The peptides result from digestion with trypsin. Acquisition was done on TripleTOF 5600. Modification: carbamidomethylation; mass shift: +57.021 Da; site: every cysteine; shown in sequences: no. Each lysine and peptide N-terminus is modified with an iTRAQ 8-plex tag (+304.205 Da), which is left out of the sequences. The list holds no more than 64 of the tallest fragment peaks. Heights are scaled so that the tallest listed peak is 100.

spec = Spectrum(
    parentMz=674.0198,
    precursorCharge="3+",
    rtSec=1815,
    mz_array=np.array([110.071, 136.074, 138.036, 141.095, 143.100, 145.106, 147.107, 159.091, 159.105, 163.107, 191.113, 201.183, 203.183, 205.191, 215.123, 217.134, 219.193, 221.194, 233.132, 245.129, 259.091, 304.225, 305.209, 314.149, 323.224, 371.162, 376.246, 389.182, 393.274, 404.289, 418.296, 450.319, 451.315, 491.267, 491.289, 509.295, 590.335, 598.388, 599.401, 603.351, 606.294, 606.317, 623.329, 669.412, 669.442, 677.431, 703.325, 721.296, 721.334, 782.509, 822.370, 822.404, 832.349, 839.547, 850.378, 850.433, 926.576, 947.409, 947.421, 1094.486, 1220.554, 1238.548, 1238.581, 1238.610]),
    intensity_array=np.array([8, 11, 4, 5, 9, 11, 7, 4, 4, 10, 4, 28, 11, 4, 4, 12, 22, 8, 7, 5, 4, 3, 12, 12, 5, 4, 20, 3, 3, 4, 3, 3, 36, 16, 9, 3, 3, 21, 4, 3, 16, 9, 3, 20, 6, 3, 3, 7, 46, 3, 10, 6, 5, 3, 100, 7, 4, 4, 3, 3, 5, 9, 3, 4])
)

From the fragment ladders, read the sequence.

The 3+ precursor ion, m/z 674.0198, has neutral mass 2019.038 Da.

y ions read from the C-terminal end; the starting point is water plus a proton (19.018):
y1 451.315: +432.297 = K(+304.21)
y2 598.388: +147.073 = F
y3 669.412: +71.024 = A
y4 782.509: +113.097 = L/I
y6 926.576: +144.067 = tentatively G + S, order unknown
Beyond the last y ion, up to the whole peptide (MH+): 1093.47 = unidentified residues

With a proton (1.007) as the starting point, the b ladder from the N-terminus reads:
b1 376.246: +375.239 = A with the terminal +304.21
b2 491.267: +115.021 = D
b3 606.294: +115.027 = D
b4 721.334: +115.040 = D
b5 850.378: +129.044 = E
b6 947.421: +97.043 = P
b7 1094.486: +147.065 = F
b9 1238.548: +144.062 = tentatively G + S, order unknown

These steps get as far as ADDDEPF<gap 144.062>LAFK, leaving the gaps open. L stands for leucine or isoleucine, which have the same mass.

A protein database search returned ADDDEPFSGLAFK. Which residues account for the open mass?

144.062: SG, 144.053 by calculation
The peptide's calculated mass is 2019.041 Da.

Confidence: confident, 99%
Peaks accounted for: 850.38 b5+, 721.33 b4+, 451.32 y1+, 598.39 y2+, 669.41 y3+, 376.25 b1+, 491.27 b2+, 606.29 b3+, 305.21 whole tag, 217.13 internal PF-CO, 822.37 a5+, 1238.55 b9+, 832.35 b5-H2O+, 245.13 internal PF, 1220.55 b9-H2O+, 926.58 y6+, 389.18 internal PFSG, 703.33 b4-H2O+, 782.51 y4+, 947.42 b6+, 1094.49 b7+